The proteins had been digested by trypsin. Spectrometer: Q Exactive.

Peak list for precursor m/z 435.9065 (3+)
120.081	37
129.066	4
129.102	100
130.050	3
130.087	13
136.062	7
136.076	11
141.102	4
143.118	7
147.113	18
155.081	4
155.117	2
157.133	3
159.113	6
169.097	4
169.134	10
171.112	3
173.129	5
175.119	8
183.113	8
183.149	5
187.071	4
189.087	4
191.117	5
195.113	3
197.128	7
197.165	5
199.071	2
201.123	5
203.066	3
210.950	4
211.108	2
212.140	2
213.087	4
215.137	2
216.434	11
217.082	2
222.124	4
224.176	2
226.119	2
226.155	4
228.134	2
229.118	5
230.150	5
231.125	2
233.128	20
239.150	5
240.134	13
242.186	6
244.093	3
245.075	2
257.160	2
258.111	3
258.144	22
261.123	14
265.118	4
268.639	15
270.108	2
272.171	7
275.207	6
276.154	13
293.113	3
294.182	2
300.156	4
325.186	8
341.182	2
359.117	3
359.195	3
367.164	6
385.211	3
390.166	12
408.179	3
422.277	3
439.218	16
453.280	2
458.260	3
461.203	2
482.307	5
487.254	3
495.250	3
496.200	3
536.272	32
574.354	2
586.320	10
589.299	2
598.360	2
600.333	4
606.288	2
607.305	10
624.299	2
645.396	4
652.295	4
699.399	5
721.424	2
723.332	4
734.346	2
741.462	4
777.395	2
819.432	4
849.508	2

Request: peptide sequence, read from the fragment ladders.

For precursor m/z 435.9065 and charge 3+: neutral mass 1304.698 Da.

y ladder (C-terminus first), start = water + proton (19.018):
y1 147.113: +128.095 = K
y2 276.154: +129.041 = E
y3 439.218: +163.064 = Y
y4 536.272: +97.054 = P
y5 607.305: +71.033 = A
Remainder from the last y ion to MH+: 698.40 = an unresolved gap

b series read N-terminus first; origin at a proton (1.007):
b2 230.150: +229.143 = perhaps K + T (order unknown)
b3 359.195: +129.045 = E
b4 458.260: +99.065 = V
b? 586.320: +128.060 = perhaps Q, or A + G (order unknown)
b? 699.399: +113.079 = L/I

These steps get as far as [229.143 Da]EV[128.060 Da]LAPYEK, leaving the gaps open. Any L could be I.

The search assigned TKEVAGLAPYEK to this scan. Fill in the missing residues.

TK weighs 229.143, for the gap of 229.143.
AG weighs 128.059, for the gap of 128.060.
Peptide mass: 1304.698 Da (calculated).

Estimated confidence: very strong, 99%
Peak identities: 129.102 y1-H2O, 130.087 y1-NH3, 136.076 imm Y, 147.113 y1, 211.108 y3-H2O^2+, 212.140 b2-H2O, 228.134 int(VAG), 230.150 b2, 258.144 y2-H2O, 268.639 y4^2+, 276.154 y2, 300.156 int(EVA), 341.182 b3-H2O, 359.195 b3, 390.166 int(PYE), 439.218 y3, 458.260 b4, 461.203 int(APYE), 536.272 y4, 586.320 b6, 589.299 y5-H2O, 607.305 y5, 699.399 b7